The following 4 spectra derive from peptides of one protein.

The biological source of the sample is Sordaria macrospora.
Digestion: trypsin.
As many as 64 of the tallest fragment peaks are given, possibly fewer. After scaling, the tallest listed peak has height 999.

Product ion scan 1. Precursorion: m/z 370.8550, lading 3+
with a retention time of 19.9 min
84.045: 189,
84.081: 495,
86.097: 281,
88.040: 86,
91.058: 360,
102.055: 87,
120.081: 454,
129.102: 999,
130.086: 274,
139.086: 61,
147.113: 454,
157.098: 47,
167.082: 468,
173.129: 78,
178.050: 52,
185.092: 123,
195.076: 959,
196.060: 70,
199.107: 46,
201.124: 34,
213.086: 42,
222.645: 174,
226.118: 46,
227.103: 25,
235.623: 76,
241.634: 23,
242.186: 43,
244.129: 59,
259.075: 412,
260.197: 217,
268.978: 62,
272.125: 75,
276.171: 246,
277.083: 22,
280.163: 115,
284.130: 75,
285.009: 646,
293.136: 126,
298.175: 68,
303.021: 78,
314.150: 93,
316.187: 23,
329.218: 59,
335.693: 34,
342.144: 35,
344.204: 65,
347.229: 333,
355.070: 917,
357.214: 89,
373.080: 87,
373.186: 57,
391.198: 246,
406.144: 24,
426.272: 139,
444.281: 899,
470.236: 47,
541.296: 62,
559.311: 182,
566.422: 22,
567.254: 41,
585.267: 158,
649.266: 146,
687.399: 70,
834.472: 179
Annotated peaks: 84.045 = imm(E-H2O), 84.081 = imm(K-NH3), 86.097 = imm(L/I), 88.040 = imm(D), 102.055 = a1, 120.081 = imm(F), 129.102 = y1-H2O, 130.086 = y1-NH3, 147.113 = y1, 213.086 = b2-CH4SO, 222.645 = y4^2, 242.186 = y2-H2O, 259.075 = b2-H2O, 260.197 = y2, 277.083 = b2, 280.163 = internal-PSL-H2O, 298.175 = internal-PSL, 329.218 = y3-H2O, 335.693 = y6-NH3^2, 344.204 = y6^2, 347.229 = y3, 391.198 = internal-FKD, 406.144 = b3-H2O, 426.272 = y4-H2O, 444.281 = y4, 541.296 = y5-H2O, 559.311 = y5, 649.266 = b5-H2O, 687.399 = y6, 834.472 = y7
Peptide: EM(+15.99)FKDPSLK, probability 99%

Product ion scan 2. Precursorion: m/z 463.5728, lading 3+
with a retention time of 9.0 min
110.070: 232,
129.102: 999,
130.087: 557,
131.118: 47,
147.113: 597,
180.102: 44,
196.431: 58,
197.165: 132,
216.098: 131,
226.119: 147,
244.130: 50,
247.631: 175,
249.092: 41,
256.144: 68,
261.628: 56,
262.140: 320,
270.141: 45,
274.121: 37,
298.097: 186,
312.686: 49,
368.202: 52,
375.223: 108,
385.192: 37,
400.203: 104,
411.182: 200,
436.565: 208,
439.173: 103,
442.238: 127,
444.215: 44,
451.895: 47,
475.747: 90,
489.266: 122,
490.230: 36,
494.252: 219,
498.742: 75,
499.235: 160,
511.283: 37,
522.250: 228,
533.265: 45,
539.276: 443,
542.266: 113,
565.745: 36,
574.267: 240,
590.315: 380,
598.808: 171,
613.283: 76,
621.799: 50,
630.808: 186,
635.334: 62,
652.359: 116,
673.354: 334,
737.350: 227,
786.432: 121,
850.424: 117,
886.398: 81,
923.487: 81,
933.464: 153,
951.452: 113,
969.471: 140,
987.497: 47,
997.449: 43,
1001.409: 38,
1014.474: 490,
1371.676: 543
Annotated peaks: 110.070 = imm(H), 129.102 = y1-H2O, 130.087 = y1-NH3, 147.113 = y1, 216.098 = internal-TN, 244.130 = y2-H2O, 249.092 = internal-M(+15.99)T, 261.628 = b4-NH3^2, 262.140 = y2, 270.141 = b4^2, 274.121 = internal-LC(+57.02), 298.097 = internal-C(+57.02)H, 375.223 = y3, 385.192 = b3-NH3, 400.203 = b6^2, 411.182 = internal-LC(+57.02)H, 442.238 = precursor-CH4SO^3, 489.266 = y4, 494.252 = y8^2, 498.742 = b8-H2O^2, 499.235 = b8-NH3^2, 511.283 = a4, 522.250 = b4-NH3, 539.276 = b4, 542.266 = y9-CH4SO^2, 565.745 = y9-NH3^2, 574.267 = y9^2, 590.315 = y5, 598.808 = y10-CH4SO^2, 613.283 = b10-NH3^2, 621.799 = b10^2, 630.808 = y10^2, 635.334 = b5-NH3, 652.359 = b5, 673.354 = y6-CH4SO, 737.350 = y6, 786.432 = y7-CH4SO, 850.424 = y7, 969.471 = y8-H2O, 987.497 = y8, 997.449 = b8-NH3, 1014.474 = b8
Peptide: KLC(+57.02)HLM(+15.99)TNIDK, probability 99%

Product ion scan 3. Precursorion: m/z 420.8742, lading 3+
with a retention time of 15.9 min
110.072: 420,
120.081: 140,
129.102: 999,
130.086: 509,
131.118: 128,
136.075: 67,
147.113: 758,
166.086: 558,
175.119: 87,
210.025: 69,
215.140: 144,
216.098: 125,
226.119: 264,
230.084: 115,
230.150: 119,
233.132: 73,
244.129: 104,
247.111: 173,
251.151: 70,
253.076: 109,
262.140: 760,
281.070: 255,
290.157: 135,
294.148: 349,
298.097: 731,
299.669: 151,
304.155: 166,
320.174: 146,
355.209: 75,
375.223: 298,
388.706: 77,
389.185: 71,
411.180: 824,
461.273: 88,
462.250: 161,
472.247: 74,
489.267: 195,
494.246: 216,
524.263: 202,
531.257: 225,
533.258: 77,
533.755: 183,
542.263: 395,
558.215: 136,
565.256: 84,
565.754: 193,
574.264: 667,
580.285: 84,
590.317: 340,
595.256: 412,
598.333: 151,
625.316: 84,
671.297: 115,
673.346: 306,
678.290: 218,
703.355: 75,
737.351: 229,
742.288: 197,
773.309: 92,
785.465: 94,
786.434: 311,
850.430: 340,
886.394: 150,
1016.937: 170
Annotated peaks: 110.072 = imm(H), 129.102 = y1-H2O, 130.086 = y1-NH3, 147.113 = y1, 216.098 = internal-TN, 244.129 = y2-H2O, 251.151 = internal-HL, 262.140 = y2, 298.097 = internal-C(+57.02)H, 375.223 = y3, 411.180 = b3, 462.250 = y8-CH4SO^2, 472.247 = y4-NH3, 489.267 = y4, 494.246 = y8^2, 524.263 = b4, 542.263 = y9-CH4SO^2, 558.215 = internal-C(+57.02)HLM(+15.99), 565.256 = y9-H2O^2, 565.754 = y9-NH3^2, 574.264 = y9^2, 590.317 = y5, 671.297 = b5, 673.346 = y6-CH4SO, 737.351 = y6, 786.434 = y7-CH4SO, 850.430 = y7, 886.394 = b7
Peptide: LC(+57.02)HLM(+15.99)TNIDK, probability 99%

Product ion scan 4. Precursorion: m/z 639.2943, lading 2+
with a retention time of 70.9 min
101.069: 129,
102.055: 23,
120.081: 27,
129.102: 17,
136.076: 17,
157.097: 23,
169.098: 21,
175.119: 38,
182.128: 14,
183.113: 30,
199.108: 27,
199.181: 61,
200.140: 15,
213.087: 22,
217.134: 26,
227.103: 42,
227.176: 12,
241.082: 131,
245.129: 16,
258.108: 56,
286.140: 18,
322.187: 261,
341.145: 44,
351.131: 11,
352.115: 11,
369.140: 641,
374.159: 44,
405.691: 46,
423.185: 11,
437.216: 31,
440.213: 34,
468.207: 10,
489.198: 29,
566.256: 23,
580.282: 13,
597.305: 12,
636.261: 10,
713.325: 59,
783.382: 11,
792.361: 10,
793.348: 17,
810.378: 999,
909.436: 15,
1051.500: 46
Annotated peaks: 101.069 = imm(Q), 102.055 = imm(E), 120.081 = imm(F), 175.119 = y1, 213.087 = a2, 217.134 = internal-PF-CO, 241.082 = b2, 245.129 = internal-PF, 258.108 = internal-EQ, 322.187 = y2, 341.145 = a3, 351.131 = b3-H2O, 352.115 = b3-NH3, 369.140 = b3, 405.691 = y6^2, 437.216 = y3, 440.213 = a4, 468.207 = b4, 489.198 = internal-PFED, 566.256 = y4, 636.261 = internal-PFEDF, 713.325 = y5, 792.361 = y6-H2O, 793.348 = y6-NH3, 810.378 = y6
Peptide: (-17.03)-QEQVPFEDFR, probability 99%

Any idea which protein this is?
isopentenyl-diphosphate Delta-isomerase (SMACR_04800, A0A8S9A3L4).

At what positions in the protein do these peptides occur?
KLCHLMTNIDK (63-73), LCHLMTNIDK (64-73), QEQVPFEDFR (149-158), EMFKDPSLK (210-218).

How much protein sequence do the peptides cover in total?
Sequence coverage: 30/256 residues, 12%.